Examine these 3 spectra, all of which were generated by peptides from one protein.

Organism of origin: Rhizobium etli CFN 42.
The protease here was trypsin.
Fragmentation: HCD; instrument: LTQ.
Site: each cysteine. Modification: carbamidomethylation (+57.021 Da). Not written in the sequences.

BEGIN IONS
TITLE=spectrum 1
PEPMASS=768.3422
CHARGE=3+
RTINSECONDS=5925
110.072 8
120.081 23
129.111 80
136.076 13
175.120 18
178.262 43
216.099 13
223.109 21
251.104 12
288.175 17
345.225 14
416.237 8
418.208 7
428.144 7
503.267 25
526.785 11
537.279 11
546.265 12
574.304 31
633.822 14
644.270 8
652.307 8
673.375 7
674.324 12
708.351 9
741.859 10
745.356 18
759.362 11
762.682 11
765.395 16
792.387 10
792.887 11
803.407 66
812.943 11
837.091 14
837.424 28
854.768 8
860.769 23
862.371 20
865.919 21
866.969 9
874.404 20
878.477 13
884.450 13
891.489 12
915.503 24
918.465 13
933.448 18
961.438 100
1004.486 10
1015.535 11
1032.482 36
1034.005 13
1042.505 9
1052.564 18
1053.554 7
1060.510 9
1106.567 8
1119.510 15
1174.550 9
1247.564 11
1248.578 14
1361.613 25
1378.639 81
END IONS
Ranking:
1. SYYTLDGEEANVSEAQQNER, probability 0.99
Peak annotations:
m/z 175.120: y1
m/z 418.208: y3
m/z 546.265: y4
m/z 674.324: y5
m/z 745.356: y6
m/z 874.404: y7
m/z 961.438: y8
m/z 1060.510: y9
m/z 1174.550: y10
m/z 251.104: b2
m/z 1042.505: y9-H2O
m/z 223.109: a2
m/z 136.076: Imm-Y

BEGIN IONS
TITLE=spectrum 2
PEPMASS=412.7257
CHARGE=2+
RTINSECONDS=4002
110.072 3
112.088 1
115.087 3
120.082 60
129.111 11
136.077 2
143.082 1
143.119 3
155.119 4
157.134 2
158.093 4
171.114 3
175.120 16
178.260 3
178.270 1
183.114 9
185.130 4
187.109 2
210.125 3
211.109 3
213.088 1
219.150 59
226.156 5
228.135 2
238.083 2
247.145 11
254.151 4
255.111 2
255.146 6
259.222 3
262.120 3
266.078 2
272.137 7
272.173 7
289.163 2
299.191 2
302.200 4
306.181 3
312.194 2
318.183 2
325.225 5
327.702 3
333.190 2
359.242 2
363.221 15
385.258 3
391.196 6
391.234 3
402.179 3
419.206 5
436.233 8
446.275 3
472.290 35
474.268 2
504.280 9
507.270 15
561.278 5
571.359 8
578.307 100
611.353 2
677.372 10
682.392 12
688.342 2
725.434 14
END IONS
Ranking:
1. FVAAFNR, probability 0.99
Peak annotations:
m/z 175.120: y1
m/z 289.163: y2
m/z 436.233: y3
m/z 507.270: y4
m/z 578.307: y5
m/z 677.372: y6
m/z 247.145: b2
m/z 318.183: b3
m/z 158.093: y1-NH3
m/z 272.137: y2-NH3
m/z 419.206: y3-NH3
m/z 561.278: y5-NH3
m/z 219.150: a2
m/z 115.087: internal-AA-CO
m/z 143.082: internal-AA
m/z 143.119: internal-VA-CO
m/z 171.114: internal-VA
m/z 262.120: internal-FN
m/z 112.088: Imm-R-NH3
m/z 120.082: Imm-F

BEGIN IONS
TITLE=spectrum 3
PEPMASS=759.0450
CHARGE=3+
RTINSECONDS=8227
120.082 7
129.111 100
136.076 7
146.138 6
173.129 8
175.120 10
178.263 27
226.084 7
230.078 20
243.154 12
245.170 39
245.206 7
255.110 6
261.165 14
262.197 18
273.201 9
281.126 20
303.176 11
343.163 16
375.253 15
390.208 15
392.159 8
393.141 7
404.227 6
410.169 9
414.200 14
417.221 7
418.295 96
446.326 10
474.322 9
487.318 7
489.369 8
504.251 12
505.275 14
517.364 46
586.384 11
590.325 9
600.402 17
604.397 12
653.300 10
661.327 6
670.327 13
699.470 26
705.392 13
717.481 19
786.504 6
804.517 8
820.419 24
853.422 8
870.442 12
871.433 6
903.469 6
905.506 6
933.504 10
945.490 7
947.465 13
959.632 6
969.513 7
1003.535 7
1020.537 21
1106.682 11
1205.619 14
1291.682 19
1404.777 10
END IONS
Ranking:
1. DNLALTDAQQGQSLDSLTASAR, probability 0.99
Peak annotations:
m/z 175.120: y1
m/z 404.227: y4
m/z 505.275: y5
m/z 705.392: y7
m/z 820.419: y8
m/z 933.504: y9
m/z 1020.537: y10
m/z 1205.619: y12
m/z 230.078: b2
m/z 343.163: b3
m/z 414.200: b4

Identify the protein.
Hypothetical conserved protein (RHE_PE00010, Q2K005).